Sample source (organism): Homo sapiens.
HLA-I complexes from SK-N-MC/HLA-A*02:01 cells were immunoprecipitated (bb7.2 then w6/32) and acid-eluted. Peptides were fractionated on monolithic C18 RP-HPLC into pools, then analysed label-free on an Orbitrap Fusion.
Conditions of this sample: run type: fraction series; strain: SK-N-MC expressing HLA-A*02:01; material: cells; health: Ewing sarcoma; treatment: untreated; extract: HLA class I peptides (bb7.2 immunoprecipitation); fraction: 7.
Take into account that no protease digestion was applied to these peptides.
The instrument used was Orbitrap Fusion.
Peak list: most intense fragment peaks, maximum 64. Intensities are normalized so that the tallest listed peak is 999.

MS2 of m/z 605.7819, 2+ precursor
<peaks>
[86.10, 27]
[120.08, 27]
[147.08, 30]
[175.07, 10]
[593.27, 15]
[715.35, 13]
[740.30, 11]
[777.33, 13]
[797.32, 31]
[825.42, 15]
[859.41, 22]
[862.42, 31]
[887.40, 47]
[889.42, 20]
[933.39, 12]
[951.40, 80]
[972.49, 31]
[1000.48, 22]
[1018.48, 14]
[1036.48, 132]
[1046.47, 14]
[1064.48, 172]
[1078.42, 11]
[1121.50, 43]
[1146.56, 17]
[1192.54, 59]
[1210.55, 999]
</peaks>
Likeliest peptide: SSFDRM(+15.99)GPGIGA
Probability correct: 99%
Modifications: oxidation on M6; Molecular formula: C50H79N15O18S; Mass error: +3.7 ppm; Intensity explained: 91%; Cleavages seen: 8 of 11; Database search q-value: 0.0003; Protein: Myelin expression factor 2 (MYEF2, Q9P2K5); Location: 482-493; Taxon: Homo sapiens
Fragment matches:
<peaks>
[86.10, 27] immonium L/I
[120.08, 27] immonium F
[147.08, 30] y2+
[175.07, 10] b2+
[593.27, 15] b5+
[715.35, 13] unknown
[740.30, 11] b6+
[777.33, 13] unknown
[797.32, 31] b7+
[825.42, 15] y9-CH4SO+
[859.41, 22] unknown
[862.42, 31] unknown
[887.40, 47] b9-CH4SO+
[889.42, 20] y9+
[933.39, 12] b9-H2O+
[951.40, 80] b9+
[972.49, 31] y10-CH4SO+
[1000.48, 22] b10-CH4SO+
[1018.48, 14] y10-H2O+
[1036.48, 132] y10+
[1046.47, 14] b10-H2O+
[1064.48, 172] b10+
[1078.42, 11] unknown
[1121.50, 43] b11+
[1146.56, 17] unknown
[1192.54, 59] unknown
[1210.55, 999] p+
</peaks>